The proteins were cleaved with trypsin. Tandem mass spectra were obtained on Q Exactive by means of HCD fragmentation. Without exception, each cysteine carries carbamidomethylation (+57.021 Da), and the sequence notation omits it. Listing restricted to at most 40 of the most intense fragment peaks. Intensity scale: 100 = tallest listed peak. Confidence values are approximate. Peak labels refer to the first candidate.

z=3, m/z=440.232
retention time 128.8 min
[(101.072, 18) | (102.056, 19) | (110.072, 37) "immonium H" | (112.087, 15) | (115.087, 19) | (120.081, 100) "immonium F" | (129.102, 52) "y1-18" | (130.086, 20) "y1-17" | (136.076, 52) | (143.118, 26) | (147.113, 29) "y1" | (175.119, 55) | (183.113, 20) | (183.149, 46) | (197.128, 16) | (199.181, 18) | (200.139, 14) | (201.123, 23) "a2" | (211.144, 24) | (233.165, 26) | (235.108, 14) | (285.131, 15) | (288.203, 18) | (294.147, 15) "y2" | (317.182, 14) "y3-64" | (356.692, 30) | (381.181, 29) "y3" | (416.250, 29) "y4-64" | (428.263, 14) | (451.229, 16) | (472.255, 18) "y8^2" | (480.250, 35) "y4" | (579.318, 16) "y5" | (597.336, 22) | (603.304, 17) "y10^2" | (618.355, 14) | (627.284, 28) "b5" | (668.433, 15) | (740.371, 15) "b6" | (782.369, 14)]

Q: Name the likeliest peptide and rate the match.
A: LDFHNIVVSM(ox)K, probability 0.99

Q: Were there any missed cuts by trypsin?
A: No missed cleavages.

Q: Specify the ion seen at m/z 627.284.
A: At m/z 627.284: b5, corresponding to the first 5 residues (LDFHN), charge 1+.

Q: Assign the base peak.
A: m/z 120.081 is labelled immonium F, which refers to the immonium ion of phenylalanine.

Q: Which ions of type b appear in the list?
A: b5 and b6.